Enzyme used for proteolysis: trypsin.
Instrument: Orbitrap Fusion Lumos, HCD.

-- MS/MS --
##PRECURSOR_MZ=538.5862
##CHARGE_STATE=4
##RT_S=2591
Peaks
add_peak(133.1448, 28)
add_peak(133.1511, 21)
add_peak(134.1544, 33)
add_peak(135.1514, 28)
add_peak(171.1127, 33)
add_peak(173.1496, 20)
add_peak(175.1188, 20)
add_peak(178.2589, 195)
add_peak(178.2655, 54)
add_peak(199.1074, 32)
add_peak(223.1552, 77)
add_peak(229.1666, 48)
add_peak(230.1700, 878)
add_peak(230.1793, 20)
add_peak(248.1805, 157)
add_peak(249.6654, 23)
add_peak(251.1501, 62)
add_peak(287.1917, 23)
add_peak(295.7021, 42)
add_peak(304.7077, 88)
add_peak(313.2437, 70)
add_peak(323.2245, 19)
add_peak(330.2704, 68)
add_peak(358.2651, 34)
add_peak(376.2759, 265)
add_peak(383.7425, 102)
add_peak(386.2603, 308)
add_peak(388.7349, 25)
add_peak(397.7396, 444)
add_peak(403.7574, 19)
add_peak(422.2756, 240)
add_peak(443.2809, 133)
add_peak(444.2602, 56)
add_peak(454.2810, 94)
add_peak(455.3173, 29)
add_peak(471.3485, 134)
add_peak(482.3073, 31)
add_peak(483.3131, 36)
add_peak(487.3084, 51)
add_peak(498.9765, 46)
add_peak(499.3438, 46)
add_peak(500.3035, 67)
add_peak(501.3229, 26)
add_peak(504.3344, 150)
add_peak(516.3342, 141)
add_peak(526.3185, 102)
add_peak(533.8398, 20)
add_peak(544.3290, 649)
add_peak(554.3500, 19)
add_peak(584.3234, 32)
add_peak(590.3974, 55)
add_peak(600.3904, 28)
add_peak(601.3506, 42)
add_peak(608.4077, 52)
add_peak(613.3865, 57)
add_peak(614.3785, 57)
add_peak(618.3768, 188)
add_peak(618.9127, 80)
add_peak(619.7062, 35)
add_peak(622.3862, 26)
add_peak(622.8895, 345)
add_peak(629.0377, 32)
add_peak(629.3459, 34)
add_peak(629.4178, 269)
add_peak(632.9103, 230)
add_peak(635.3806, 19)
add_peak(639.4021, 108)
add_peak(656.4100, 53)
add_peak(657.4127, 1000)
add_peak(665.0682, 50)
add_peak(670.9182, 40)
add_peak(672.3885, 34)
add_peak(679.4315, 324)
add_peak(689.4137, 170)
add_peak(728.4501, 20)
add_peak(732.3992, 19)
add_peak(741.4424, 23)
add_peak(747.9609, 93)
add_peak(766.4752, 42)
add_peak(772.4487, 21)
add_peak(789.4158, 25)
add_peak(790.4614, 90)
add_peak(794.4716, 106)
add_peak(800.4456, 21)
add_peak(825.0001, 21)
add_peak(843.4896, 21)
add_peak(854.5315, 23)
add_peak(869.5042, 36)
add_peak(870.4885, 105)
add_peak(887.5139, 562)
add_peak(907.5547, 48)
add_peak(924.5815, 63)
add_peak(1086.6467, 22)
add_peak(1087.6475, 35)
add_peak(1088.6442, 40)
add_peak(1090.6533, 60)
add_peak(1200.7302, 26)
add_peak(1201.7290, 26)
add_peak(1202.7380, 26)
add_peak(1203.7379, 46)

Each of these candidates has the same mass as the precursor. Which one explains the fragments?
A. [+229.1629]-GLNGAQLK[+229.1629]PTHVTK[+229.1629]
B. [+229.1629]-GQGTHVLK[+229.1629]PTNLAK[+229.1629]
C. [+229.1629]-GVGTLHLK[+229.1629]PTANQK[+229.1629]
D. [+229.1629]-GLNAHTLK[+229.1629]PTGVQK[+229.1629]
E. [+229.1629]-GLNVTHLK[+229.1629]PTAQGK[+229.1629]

Pick C, [+229.1629]-GVGTLHLK[+229.1629]PTANQK[+229.1629].

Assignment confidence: near certain
Marked peaks: y1+ = 376.2759, y2+ = 504.3344, y3+ = 618.3768, y4+ = 689.4137, y5+ = 790.4614, y6+ = 887.5139, y6++ = 444.2602, y7++ = 622.8895, y8++ = 679.4315, y9++ = 747.9609, y9+++ = 498.9765, y13+++ = 622.3862, b1+ = 287.1917, b2+ = 386.2603, b3+ = 443.2809, b4+ = 544.3290, b5+ = 657.4127, b6+ = 794.4716, b6++ = 397.7396, b7+ = 907.5547, b7++ = 454.2810, b8++ = 632.9103, b8+++ = 422.2756, y2-NH3+ = 487.3084, y3-NH3+ = 601.3506, y4-NH3+ = 672.3885, y5-H2O+ = 772.4487, y6-H2O+ = 869.5042, y6-NH3+ = 870.4885, y7-NH3++ = 614.3785, y8-NH3++ = 670.9182, b4-H2O+ = 526.3185, b5-H2O+ = 639.4021, b6-H2O++ = 388.7349, a2+ = 358.2651, a4+ = 516.3342, a5+ = 629.4178, a6+ = 766.4752, internal-PT-CO = 171.1127, internal-PT = 199.1074, internal-LH-CO = 223.1552, internal-LH = 251.1501, internal-K[+229.1629]P = 455.3173, internal-LK[+229.1629] = 471.3485, internal-HLK[+229.1629] = 608.4077, tag ion = 230.1700